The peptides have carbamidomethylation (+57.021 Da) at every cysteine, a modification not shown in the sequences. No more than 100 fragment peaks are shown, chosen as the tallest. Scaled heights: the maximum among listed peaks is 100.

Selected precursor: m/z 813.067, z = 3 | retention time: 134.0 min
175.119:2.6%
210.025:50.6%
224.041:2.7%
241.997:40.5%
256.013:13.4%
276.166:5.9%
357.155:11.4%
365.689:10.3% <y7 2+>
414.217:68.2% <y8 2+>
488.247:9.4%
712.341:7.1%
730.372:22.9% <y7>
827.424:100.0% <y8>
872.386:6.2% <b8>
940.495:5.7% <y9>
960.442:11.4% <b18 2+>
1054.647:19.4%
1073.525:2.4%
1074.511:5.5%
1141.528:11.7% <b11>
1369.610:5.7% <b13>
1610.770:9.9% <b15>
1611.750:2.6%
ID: GSDYLQAHPTAPMQLPPDASNVK
ID confidence: 0.90
PTMs: none
Monoisotopic mass: 2436.1744 Da
Protein match: Lipoprotein (PP_1238, Q88NH1)
Species: Pseudomonas putida
Neutral mass: 2436.179 Da
Stretches of unproven order: G1-H8, P9-A11, P12-M13, P17-D18, A19-K23

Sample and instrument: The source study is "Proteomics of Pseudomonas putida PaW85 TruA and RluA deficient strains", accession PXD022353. Sample: Pseudomonas putida KT2440. Recorded for this sample: strain: PaW85 (KT2440 isogenic); material: whole cells; genotype: wild type; medium: M9 glucose + casamino acids; time: mid-log phase. The proteins were cleaved with trypsin. Analysis was carried out on LTQ Orbitrap XL.